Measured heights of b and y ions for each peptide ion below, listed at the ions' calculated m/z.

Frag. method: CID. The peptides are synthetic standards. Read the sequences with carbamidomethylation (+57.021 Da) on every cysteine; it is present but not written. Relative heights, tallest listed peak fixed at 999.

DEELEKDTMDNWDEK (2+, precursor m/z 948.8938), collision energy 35
    276.155  100 <y(2)>
    374.119  250 <b(3)>
    391.182  130 <y(3)>
    469.190  60 <y(7)(2+)>
    487.203  130 <b(4)>
    577.262  140 <y(4)>
    616.246  150 <b(5)>
    641.274  100 <y(10)(2+)>
    660.767  20 <b(11)(2+)>
    691.305  919 <y(5)>
    705.796  70 <y(11)(2+)>
    744.341  50 <b(6)>
    753.806  60 <b(12)(2+)>
    762.338  220 <y(12)(2+)>
    806.332  330 <y(6)>
    811.320  20 <b(13)(2+)>
    826.859  539 <y(13)(2+)>
    859.368  390 <b(7)>
    875.841  40 <b(14)(2+)>
    891.380  979 <y(14)(2+)>
    937.372  190 <y(7)>
    960.416  60 <b(8)>
    1038.420  609 <y(8)>
    1091.456  160 <b(9)>
    1153.447  999 <y(9)>
    1206.483  719 <b(10)>
    1281.542  649 <y(10)>
    1320.526  90 <b(11)>
    1410.584  320 <y(11)>
    1506.605  140 <b(12)>
    1523.668  60 <y(12)>
    1621.632  629 <b(13)>
    1652.711  10 <y(13)>
    1750.675  100 <b(14)>

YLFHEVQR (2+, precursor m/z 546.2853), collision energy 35
    175.119  125 <y(1)>
    277.155  187 <b(2)>
    334.677  312 <y(5)(2+)>
    402.246  187 <y(3)>
    408.212  999 <y(6)(2+)>
    464.754  187 <y(7)(2+)>
    531.289  437 <y(4)>
    668.347  562 <y(5)>
    690.325  62 <b(5)>
    815.416  500 <y(6)>
    917.452  62 <b(7)>

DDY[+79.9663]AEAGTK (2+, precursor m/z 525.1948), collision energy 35
    231.061  170 <b(2)>
    248.160  90 <y(2)>
    305.182  310 <y(3)>
    376.219  699 <y(4)>
    410.168  110 <y(7)(2+)>
    467.681  999 <y(8)(2+)>
    474.091  509 <b(3)>
    505.262  470 <y(5)>
    545.128  160 <b(4)>
    576.299  729 <y(6)>
    674.171  290 <b(5)>
    745.208  100 <b(6)>
    802.229  70 <b(7)>
    819.328  799 <y(7)>
    903.277  150 <b(8)>
    934.355  40 <y(8)>

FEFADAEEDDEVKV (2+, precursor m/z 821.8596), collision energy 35
    246.181  180 <y(2)>
    277.118  350 <b(2)>
    345.250  160 <y(3)>
    417.198  30 <y(7)(2+)>
    424.187  250 <b(3)>
    474.292  110 <y(4)>
    481.719  20 <y(8)(2+)>
    495.224  210 <b(4)>
    517.238  60 <y(9)(2+)>
    574.751  70 <y(10)(2+)>
    589.319  210 <y(5)>
    610.251  290 <b(5)>
    681.288  290 <b(6)>
    683.804  380 <y(12)(2+)>
    704.346  400 <y(6)>
    748.325  170 <y(13)(2+)>
    763.320  170 <b(13)(2+)>
    810.330  460 <b(7)>
    833.389  350 <y(7)>
    939.373  290 <b(8)>
    962.431  619 <y(8)>
    1033.468  579 <y(9)>
    1054.400  160 <b(9)>
    1148.495  769 <y(10)>
    1169.427  170 <b(10)>
    1219.532  480 <y(11)>
    1298.469  200 <b(11)>
    1366.601  719 <y(12)>
    1397.538  999 <b(12)>
    1525.633  10 <b(13)>

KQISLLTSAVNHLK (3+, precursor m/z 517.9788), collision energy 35
    260.197  71 <y(2)>
    305.687  107 <y(5)(2+)>
    341.206  107 <y(6)(2+)>
    370.245  107 <b(3)>
    384.722  464 <y(7)(2+)>
    392.750  178 <b(7)(2+)>
    397.256  107 <y(3)>
    435.246  535 <y(8)(2+)>
    457.277  71 <b(4)>
    471.785  71 <b(9)(2+)>
    491.788  178 <y(9)(2+)>
    511.299  107 <y(4)>
    548.330  36 <y(10)(2+)>
    570.361  428 <b(5)>
    578.340  71 <b(11)(2+)>
    591.846  214 <y(11)(2+)>
    610.367  606 <y(5)>
    646.870  285 <b(12)(2+)>
    648.388  357 <y(12)(2+)>
    681.404  428 <y(6)>
    683.445  678 <b(6)>
    703.412  714 <b(13)(2+)>
    712.417  999 <y(13)(2+)>
    768.436  571 <y(7)>
    784.493  178 <b(7)>
    869.484  285 <y(8)>
    871.525  71 <b(8)>
    942.562  71 <b(9)>

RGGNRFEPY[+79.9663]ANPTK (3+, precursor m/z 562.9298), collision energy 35
    271.151  50 <b(3)>
    345.213  100 <y(3)>
    409.207  999 <b(7)(2+)>
    435.691  20 <y(7)(2+)>
    457.733  10 <b(8)(2+)>
    500.213  20 <y(8)(2+)>
    530.293  140 <y(5)>
    541.295  60 <b(5)>
    579.248  20 <b(9)(2+)>
    614.767  30 <b(10)(2+)>
    671.788  330 <b(11)(2+)>
    688.364  10 <b(6)>
    720.314  10 <b(12)(2+)>
    737.330  110 <y(12)(2+)>
    765.840  20 <y(13)(2+)>
    770.838  40 <b(13)(2+)>
    817.406  20 <b(7)>
    870.376  370 <y(7)>

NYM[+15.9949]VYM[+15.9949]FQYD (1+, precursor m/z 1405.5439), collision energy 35
    425.149  10 <b(3)>
    524.217  30 <b(4)>
    572.235  30 <y(4)>
    687.281  80 <b(5)>
    719.271  90 <y(5)>
    834.316  210 <b(6)>
    882.334  230 <y(6)>
    981.402  470 <y(7)>
    1109.443  549 <b(8)>
    1128.438  90 <y(8)>
    1272.506  999 <b(9)>
    1291.501  70 <y(9)>

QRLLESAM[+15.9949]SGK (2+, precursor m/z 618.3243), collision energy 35
    204.134  100 <y(2)>
    285.167  80 <b(2)>
    291.166  240 <y(3)>
    364.208  80 <b(6)(2+)>
    398.251  80 <b(3)>
    438.202  140 <y(4)>
    473.245  40 <b(8)(2+)>
    476.244  40 <y(9)(2+)>
    509.239  20 <y(5)>
    511.335  240 <b(4)>
    516.761  60 <b(9)(2+)>
    545.271  200 <b(10)(2+)>
    554.295  220 <y(10)(2+)>
    596.271  999 <y(6)>
    640.378  639 <b(5)>
    725.313  160 <y(7)>
    727.410  60 <b(6)>
    798.447  220 <b(7)>
    838.398  80 <y(8)>
    945.482  280 <b(8)>
    951.482  260 <y(9)>
    1032.514  180 <b(9)>
    1089.536  320 <b(10)>
    1107.583  240 <y(10)>

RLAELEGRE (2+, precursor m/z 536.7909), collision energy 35
    270.192  33 <b(2)>
    341.230  50 <b(3)>
    361.183  849 <y(3)>
    463.264  666 <b(8)(2+)>
    470.272  350 <b(4)>
    490.226  50 <y(4)>
    583.356  183 <b(5)>
    603.310  266 <y(5)>
    712.399  999 <b(6)>
    732.352  33 <y(6)>
    769.420  117 <b(7)>
    803.389  150 <y(7)>
    916.473  166 <y(8)>

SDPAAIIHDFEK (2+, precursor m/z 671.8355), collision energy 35
    300.119  20 <b(3)>
    371.156  40 <b(4)>
    423.224  100 <y(3)>
    442.193  90 <b(5)>
    486.761  50 <y(8)(2+)>
    522.280  40 <y(9)(2+)>
    534.261  10 <b(10)(2+)>
    538.251  120 <y(4)>
    555.277  90 <b(6)>
    570.806  999 <y(10)(2+)>
    598.783  30 <b(11)(2+)>
    628.320  50 <y(11)(2+)>
    675.310  60 <y(5)>
    788.394  390 <y(6)>
    805.420  70 <b(8)>
    901.478  260 <y(7)>
    920.447  50 <b(9)>
    972.515  180 <y(8)>
    1043.552  70 <y(9)>
    1067.516  20 <b(10)>
    1140.605  60 <y(10)>
    1196.558  70 <b(11)>

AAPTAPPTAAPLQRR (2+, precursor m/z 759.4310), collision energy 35
    331.220  10 <y(2)>
    341.182  40 <b(4)>
    412.219  60 <b(5)>
    505.299  50 <y(9)(2+)>
    509.272  40 <b(6)>
    553.825  889 <y(10)(2+)>
    589.344  210 <y(11)(2+)>
    639.867  30 <y(12)(2+)>
    669.415  90 <y(5)>
    672.375  10 <b(14)(2+)>
    688.394  999 <y(13)(2+)>
    707.372  50 <b(8)>
    723.912  150 <y(14)(2+)>
    740.453  80 <y(6)>
    778.409  50 <b(9)>
    811.490  20 <y(7)>
    849.446  30 <b(10)>
    912.537  20 <y(8)>
    1009.590  110 <y(9)>
    1106.643  430 <y(10)>
    1177.680  20 <y(11)>
    1278.728  20 <y(12)>
    1343.743  170 <b(14)>

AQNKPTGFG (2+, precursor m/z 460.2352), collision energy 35
    200.103  360 <b(2)>
    223.108  70 <y(2)>
    280.129  40 <y(3)>
    314.146  60 <b(3)>
    360.687  10 <y(7)(2+)>
    381.177  30 <y(4)>
    422.719  430 <b(8)(2+)>
    424.717  110 <y(8)(2+)>
    442.241  330 <b(4)>
    478.230  200 <y(5)>
    539.294  10 <b(5)>
    606.325  130 <y(6)>
    640.341  80 <b(6)>
    697.363  110 <b(7)>
    720.367  999 <y(7)>

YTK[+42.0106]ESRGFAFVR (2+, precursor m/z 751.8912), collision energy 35
    265.118  30 <b(2)>
    274.187  70 <y(2)>
    404.203  100 <b(6)(2+)>
    421.256  150 <y(3)>
    426.746  40 <y(7)(2+)>
    435.224  80 <b(3)>
    470.262  939 <y(8)(2+)>
    492.293  250 <y(4)>
    506.248  40 <b(8)(2+)>
    534.783  90 <y(9)(2+)>
    541.767  110 <b(9)(2+)>
    564.266  130 <b(4)>
    615.301  100 <b(10)(2+)>
    619.836  220 <y(10)(2+)>
    639.361  180 <y(5)>
    651.298  40 <b(5)>
    664.835  50 <b(11)(2+)>
    670.359  210 <y(11)(2+)>
    696.383  949 <y(6)>
    807.400  310 <b(6)>
    852.484  20 <y(7)>
    864.421  60 <b(7)>
    939.516  190 <y(8)>
    1011.489  210 <b(8)>
    1068.558  30 <y(9)>
    1082.526  500 <b(9)>
    1229.595  529 <b(10)>
    1328.663  999 <b(11)>
    1339.712  10 <y(11)>